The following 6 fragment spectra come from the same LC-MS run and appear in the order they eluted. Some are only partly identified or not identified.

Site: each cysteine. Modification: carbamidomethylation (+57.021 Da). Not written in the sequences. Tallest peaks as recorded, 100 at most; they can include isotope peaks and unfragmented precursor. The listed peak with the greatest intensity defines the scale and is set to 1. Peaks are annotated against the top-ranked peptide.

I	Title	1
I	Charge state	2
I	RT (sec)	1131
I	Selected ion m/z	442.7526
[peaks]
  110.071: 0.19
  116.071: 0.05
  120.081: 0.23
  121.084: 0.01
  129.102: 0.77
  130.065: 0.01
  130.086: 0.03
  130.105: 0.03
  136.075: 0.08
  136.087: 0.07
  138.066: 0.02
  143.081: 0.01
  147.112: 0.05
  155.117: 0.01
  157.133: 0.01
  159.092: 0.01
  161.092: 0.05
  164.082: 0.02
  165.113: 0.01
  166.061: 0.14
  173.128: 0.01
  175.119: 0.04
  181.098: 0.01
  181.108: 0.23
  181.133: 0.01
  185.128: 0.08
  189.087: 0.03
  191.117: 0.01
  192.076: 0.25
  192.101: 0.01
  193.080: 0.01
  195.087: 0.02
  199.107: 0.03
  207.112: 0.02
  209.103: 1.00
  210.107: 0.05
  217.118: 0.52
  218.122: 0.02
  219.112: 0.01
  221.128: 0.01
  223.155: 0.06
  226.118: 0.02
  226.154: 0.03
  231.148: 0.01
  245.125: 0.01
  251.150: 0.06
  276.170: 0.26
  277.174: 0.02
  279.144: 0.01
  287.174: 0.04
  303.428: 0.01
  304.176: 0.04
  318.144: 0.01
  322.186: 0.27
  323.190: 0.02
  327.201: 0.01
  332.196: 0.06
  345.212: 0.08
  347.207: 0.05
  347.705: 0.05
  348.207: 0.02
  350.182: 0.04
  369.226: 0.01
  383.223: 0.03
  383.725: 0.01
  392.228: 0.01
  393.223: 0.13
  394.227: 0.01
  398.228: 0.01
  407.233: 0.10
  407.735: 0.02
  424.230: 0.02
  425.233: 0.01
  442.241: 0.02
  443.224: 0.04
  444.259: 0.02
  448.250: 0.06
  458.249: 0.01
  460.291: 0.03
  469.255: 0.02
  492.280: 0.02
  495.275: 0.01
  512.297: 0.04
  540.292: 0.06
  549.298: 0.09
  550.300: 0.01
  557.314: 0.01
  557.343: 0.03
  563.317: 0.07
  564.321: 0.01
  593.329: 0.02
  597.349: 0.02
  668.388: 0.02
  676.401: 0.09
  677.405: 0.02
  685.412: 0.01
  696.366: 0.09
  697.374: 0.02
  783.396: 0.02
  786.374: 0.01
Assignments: 217.118 [y2 +PT]; 345.212 [y3 +K]; 492.280 [y4 +F]; 563.317 [y5 +A]; 676.401 [y6 +I]; 407.233 [y7^2 +H]; 209.103 [b2 +AH]; 322.186 [b3 +I]; 393.223 [b4 +A]; 540.292 [b5 +F]; 668.388 [b6 +K]; 383.223 [b7^2 +P]; 199.107 [y2-H2O]; 327.201 [y3-H2O]; 398.228 [y7-H2O^2]; 304.176 [b3-H2O]; 181.108 [a2]; 512.297 [a5]; 157.133 [internal-IA-CO]; 185.128 [internal-IA]; 191.117 [internal-AF-CO]; 219.112 [internal-AF]; 223.155 [internal-HI-CO]; 226.154 [internal-KP]; 251.150 [internal-HI]; 276.170 [internal-FK]; 332.196 [internal-IAF]; 347.207 [internal-AFK]; 444.259 [internal-AFKP]; 460.291 [internal-IAFK]; 469.255 [internal-HIAF]; 110.071 [immonium H]; 120.081 [immonium F]; 121.084 [immonium F M+1]; 210.107 [b2 M+1]; 218.122 [y2 M+1]; 277.174 [internal-FK M+1]; 323.190 [b3 M+1]; 348.207 [internal-AFK M+1]; 383.725 [b7^2 M+1]; 394.227 [b4 M+1]; 407.735 [y7^2 M+1]; 564.321 [y5 M+1]; 677.405 [y6 M+1]
Call: AHIAFKPT
Certainty: 99%
Close rivals: n/a
Mass error: -1.1 ppm

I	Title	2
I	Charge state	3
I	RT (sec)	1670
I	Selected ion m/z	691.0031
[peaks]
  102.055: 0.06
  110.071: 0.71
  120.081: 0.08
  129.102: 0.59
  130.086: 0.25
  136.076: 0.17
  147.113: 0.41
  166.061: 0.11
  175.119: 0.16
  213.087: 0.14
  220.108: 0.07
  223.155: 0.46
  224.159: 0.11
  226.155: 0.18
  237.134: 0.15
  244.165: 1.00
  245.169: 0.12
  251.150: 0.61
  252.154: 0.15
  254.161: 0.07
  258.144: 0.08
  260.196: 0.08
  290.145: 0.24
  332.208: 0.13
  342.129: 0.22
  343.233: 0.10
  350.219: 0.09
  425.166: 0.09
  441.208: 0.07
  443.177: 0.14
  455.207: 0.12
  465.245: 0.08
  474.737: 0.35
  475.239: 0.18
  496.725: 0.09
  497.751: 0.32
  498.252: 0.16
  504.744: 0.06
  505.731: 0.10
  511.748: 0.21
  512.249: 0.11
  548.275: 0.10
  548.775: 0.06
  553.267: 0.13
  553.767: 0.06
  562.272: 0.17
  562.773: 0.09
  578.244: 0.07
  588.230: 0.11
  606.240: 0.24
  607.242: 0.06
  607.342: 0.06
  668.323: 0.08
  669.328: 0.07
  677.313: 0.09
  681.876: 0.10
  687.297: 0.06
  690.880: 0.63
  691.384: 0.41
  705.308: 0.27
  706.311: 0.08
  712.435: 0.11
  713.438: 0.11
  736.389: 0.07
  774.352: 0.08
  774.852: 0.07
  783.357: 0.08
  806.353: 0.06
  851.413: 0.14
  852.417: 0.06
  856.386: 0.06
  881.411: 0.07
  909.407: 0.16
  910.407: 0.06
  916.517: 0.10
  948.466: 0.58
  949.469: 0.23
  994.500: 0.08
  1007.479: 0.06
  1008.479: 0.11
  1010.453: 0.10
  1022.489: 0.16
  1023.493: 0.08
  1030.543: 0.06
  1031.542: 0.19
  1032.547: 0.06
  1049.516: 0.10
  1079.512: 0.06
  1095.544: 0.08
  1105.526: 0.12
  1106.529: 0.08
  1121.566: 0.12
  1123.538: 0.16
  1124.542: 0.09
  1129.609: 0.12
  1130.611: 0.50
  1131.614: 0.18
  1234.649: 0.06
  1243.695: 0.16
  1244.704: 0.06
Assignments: no assignments
Call: unassigned

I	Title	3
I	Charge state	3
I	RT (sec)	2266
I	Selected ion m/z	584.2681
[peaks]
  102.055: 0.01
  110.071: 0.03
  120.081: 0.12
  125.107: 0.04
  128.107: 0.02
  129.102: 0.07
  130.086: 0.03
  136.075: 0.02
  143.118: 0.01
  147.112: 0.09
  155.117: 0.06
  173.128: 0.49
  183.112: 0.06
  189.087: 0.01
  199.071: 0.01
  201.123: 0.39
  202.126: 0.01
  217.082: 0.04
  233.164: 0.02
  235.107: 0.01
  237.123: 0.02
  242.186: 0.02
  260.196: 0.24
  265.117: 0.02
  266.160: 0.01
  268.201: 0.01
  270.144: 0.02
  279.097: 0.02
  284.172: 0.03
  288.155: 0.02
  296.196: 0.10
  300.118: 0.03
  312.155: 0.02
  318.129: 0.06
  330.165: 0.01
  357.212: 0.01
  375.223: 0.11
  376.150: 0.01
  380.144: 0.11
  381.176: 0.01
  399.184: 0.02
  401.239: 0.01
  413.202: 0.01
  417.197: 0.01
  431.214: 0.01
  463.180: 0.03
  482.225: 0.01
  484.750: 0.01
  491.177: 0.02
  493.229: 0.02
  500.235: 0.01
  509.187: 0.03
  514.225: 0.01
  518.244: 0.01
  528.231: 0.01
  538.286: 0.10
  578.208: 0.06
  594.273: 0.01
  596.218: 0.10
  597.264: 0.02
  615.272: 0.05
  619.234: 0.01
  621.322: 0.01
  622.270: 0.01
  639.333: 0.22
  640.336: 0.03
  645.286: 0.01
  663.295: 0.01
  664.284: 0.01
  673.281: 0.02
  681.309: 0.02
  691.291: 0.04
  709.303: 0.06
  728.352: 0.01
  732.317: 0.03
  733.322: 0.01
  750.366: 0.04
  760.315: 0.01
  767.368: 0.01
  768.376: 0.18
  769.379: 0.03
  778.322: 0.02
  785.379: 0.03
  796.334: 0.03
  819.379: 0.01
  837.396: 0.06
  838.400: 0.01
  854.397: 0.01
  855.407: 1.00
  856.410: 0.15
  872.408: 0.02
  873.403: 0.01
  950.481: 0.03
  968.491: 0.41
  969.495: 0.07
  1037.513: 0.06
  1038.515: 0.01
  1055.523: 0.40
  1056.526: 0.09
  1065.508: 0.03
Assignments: 147.112 [y1 +K]; 284.172 [y2 +H]; 514.225 [y4 +DD]; 615.272 [y5 +T]; 728.352 [y6 +I]; 785.379 [y7 +G]; 872.408 [y8 +S]; 594.273 [y11^2 +AD[Dehydrated]F]; 732.317 [b7]; 129.102 [y1-H2O]; 130.086 [y1-NH3]; 266.160 [y2-H2O]; 597.264 [y5-H2O]; 767.368 [y7-H2O]; 854.397 [y8-H2O]; 233.164 [a2]; 110.071 [immonium H]; 120.081 [immonium F]; 733.322 [b7 M+1]
Call: IFTSDAD[Dehydrated]FSGITDDHK
Certainty: 25%
Close rivals: IFTSD[Dehydrated]ADFSGITDDHK (5%)
The doubt is over which residue is modified.

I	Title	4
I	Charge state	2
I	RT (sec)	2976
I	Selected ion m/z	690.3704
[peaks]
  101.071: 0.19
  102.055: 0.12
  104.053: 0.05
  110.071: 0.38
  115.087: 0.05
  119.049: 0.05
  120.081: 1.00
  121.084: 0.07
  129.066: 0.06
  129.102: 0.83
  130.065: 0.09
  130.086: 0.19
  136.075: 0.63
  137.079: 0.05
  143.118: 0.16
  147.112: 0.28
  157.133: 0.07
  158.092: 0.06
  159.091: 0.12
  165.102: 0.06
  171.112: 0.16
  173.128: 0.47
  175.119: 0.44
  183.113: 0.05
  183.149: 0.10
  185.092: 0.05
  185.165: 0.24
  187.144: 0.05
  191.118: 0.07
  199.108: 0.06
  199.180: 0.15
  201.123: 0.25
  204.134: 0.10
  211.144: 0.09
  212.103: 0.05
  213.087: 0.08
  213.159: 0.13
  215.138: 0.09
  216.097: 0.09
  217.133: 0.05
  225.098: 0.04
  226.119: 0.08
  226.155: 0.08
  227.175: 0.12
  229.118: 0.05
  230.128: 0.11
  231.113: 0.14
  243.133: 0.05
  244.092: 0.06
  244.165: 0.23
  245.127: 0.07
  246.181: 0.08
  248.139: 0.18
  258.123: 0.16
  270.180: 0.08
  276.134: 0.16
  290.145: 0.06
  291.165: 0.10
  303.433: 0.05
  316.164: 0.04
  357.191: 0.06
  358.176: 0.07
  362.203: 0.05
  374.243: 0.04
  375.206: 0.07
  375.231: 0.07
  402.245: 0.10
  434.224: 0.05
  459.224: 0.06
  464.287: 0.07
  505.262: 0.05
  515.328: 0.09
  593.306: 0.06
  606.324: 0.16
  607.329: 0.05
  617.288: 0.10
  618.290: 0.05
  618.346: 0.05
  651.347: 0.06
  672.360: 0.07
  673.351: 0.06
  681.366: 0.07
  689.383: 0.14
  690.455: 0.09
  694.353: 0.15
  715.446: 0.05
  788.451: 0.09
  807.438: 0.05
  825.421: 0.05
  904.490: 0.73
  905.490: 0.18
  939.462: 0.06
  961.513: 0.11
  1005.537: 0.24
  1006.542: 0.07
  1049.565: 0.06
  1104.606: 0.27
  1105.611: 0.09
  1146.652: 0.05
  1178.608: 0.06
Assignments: 175.119 [y1 +R]; 375.231 [y3 +TV]; 593.306 [y5 +SM]; 694.353 [y6 +T]; 807.438 [y7 +L]; 904.490 [y8 +P]; 1005.537 [y9 +T]; 1104.606 [y10 +V]; 276.134 [b2 +QF]; 375.206 [b3 +V]; 158.092 [y1-NH3]; 258.123 [b2-H2O]; 357.191 [b3-H2O]; 358.176 [b3-NH3]; 459.224 [b4-NH3]; 101.071 [a1]; 248.139 [a2]; 681.366 [prec-H2O^2]; 104.053 [immonium M]; 120.081 [immonium F]; 121.084 [immonium F M+1]; 905.490 [y8 M+1]; 1006.542 [y9 M+1]; 1105.611 [y10 M+1]
Call: QFVTPLTSMTVR
Certainty: 99%
Close rivals: n/a
Mass error: -1.2 ppm

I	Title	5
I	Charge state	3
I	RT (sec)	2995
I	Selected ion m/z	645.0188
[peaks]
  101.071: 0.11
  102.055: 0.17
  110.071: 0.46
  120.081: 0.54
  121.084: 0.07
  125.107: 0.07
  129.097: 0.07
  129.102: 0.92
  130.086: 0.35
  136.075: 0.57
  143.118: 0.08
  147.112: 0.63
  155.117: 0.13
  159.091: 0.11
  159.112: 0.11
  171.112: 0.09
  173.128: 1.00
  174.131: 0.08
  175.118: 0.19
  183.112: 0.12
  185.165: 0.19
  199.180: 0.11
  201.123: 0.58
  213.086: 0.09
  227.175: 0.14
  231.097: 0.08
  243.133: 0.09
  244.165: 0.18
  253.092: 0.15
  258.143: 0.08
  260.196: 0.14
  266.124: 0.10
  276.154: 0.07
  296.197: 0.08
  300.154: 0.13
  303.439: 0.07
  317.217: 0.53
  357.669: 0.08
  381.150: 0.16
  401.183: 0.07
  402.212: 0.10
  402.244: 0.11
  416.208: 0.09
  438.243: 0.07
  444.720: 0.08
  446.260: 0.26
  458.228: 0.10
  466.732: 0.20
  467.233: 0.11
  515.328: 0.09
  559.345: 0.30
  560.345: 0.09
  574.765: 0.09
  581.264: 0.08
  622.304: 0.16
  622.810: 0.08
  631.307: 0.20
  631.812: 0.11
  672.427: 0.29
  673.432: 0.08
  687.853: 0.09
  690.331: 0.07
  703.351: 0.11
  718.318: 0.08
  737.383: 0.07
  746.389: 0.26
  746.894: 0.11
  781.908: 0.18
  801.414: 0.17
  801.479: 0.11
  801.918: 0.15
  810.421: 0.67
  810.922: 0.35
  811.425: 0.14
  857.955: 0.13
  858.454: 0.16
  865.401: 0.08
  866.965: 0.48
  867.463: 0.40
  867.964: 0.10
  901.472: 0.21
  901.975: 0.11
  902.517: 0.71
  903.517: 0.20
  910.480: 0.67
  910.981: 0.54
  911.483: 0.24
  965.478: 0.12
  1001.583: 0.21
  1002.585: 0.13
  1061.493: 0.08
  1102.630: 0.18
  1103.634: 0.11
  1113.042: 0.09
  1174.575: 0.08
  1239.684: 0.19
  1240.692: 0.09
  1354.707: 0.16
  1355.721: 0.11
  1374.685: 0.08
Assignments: 147.112 [y1 +K]; 260.196 [y2 +L]; 317.217 [y3 +G]; 159.112 [y3^2]; 446.260 [y4 +E]; 559.345 [y5 +L]; 672.427 [y6 +I]; 801.479 [y7 +E]; 902.517 [y8 +T]; 1001.583 [y9 +V]; 1102.630 [y10 +T]; 1239.684 [y11 +H]; 1354.707 [y12 +D]; 746.389 [y13^2 +H]; 781.908 [y14^2 +A]; 810.421 [y15^2 +G]; 866.965 [y16^2 +L]; 910.480 [y17^2 +S]; 201.123 [b2 +LS]; 416.208 [b8^2]; 466.732 [b9^2 +T]; 631.307 [b12^2 +VTE]; 1374.685 [b13 +I]; 687.853 [b13^2]; 129.102 [y1-H2O]; 130.086 [y1-NH3]; 737.383 [y13-H2O^2]; 801.414 [y15-H2O^2]; 857.955 [y16-H2O^2]; 858.454 [y16-NH3^2]; 901.472 [y17-H2O^2]; 183.112 [b2-H2O]; 296.197 [b3-H2O]; 622.304 [b12-H2O^2]; 173.128 [a2]; 143.118 [internal-LG-CO]; 171.112 [internal-LG]; 199.180 [internal-IL-CO]; 213.086 [internal-TE-H2O]; 227.175 [internal-IL]; 231.097 [internal-TE]; 243.133 [internal-EI]; 253.092 [internal-HD]; 258.143 [internal-SLG]; 266.124 [internal-GAH]; 300.154 [internal-LEG]; 381.150 [internal-GAHD]; 102.055 [immonium E]; 110.071 [immonium H]; 174.131 [a2 M+1]; 467.233 [b9^2 M+1]; 560.345 [y5 M+1]; 622.810 [b12-H2O^2 M+1]; 631.812 [b12^2 M+1]; 673.432 [y6 M+1]; 746.894 [y13^2 M+1]; 801.918 [y15-H2O^2 M+1]; 810.922 [y15^2 M+1]; 811.425 [y15^2 M+2]; 867.463 [y16^2 M+1]; 867.964 [y16^2 M+2]; 901.975 [y17-H2O^2 M+1]; 903.517 [y8 M+1]; 910.981 [y17^2 M+1]; 911.483 [y17^2 M+2]; 1002.585 [y9 M+1]; 1103.634 [y10 M+1]; 1240.692 [y11 M+1]; 1355.721 [y12 M+1]
Call: LSLGAHDHTVTEILEGLK
Certainty: 99%
Close rivals: n/a
Mass error: +1.5 ppm

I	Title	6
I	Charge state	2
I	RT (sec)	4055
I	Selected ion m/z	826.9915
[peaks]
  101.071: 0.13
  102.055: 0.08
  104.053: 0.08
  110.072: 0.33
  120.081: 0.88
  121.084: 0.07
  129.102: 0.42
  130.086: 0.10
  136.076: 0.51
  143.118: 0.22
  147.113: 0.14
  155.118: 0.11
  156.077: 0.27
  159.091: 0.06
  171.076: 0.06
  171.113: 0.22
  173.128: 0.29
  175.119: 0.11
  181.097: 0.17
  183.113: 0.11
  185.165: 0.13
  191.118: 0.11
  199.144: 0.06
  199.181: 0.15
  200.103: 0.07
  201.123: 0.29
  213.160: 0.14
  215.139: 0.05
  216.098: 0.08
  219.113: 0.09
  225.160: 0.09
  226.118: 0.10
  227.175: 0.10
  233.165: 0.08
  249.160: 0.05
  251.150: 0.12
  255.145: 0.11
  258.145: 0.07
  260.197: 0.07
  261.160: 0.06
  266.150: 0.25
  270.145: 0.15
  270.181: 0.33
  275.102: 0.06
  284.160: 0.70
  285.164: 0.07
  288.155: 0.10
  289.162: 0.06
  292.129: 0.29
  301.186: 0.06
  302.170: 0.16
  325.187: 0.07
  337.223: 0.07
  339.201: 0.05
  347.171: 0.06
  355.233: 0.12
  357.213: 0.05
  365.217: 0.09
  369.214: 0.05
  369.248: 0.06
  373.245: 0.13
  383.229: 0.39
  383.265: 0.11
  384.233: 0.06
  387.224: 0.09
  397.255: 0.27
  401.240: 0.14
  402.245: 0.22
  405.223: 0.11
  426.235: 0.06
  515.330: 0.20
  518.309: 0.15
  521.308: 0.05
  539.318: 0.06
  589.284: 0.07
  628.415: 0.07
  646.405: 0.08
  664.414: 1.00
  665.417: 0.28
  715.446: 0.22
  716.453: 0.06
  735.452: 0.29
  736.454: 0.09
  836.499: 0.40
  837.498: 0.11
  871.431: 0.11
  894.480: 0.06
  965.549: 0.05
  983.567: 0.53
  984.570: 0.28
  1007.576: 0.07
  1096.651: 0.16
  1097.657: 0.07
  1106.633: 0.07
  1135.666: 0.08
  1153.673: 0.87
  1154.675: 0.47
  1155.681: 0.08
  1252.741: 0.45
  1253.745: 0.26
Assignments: 147.113 [y1 +K]; 260.197 [y2 +L]; 397.255 [y3 +H]; 664.414 [y6 +PGL]; 735.452 [y7 +A]; 836.499 [y8 +T]; 983.567 [y9 +F]; 1096.651 [y10 +L]; 1153.673 [y11 +G]; 1252.741 [y12 +V]; 201.123 [b2 +LS]; 302.170 [b3 +T]; 401.240 [b4 +V]; 129.102 [y1-H2O]; 130.086 [y1-NH3]; 965.549 [y9-H2O]; 1135.666 [y11-H2O]; 183.113 [b2-H2O]; 284.160 [b3-H2O]; 383.229 [b4-H2O]; 539.318 [b6-H2O]; 173.128 [a2]; 373.245 [a4]; 143.118 [internal-GL-CO]; 171.113 [internal-GL]; 199.144 [internal-VV]; 226.118 [internal-APG]; 233.165 [internal-LF-CO]; 251.150 [internal-LH]; 261.160 [internal-LF]; 270.145 [internal-TAP]; 270.181 [internal-VGL]; 288.155 [internal-STV]; 339.201 [internal-APGL]; 357.213 [internal-TVVG]; 369.248 [internal-VVGL]; 387.224 [internal-STVV]; 405.223 [internal-PGLH]; 518.309 [internal-PGLHL]; 110.072 [immonium H]; 120.081 [immonium F]; 121.084 [immonium F M+1]; 285.164 [b3-H2O M+1]; 384.233 [b4-H2O M+1]; 665.417 [y6 M+1]; 736.454 [y7 M+1]; 837.498 [y8 M+1]; 984.570 [y9 M+1]; 1097.657 [y10 M+1]; 1154.675 [y11 M+1]; 1155.681 [y11 M+2]; 1253.745 [y12 M+1]
Call: LSTVVGLFTAPGLHLK
Certainty: 99%
Close rivals: n/a
Mass error: +1.4 ppm

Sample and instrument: The digesting enzyme was trypsin. Mass spectrometer used: Q Exactive HF-X.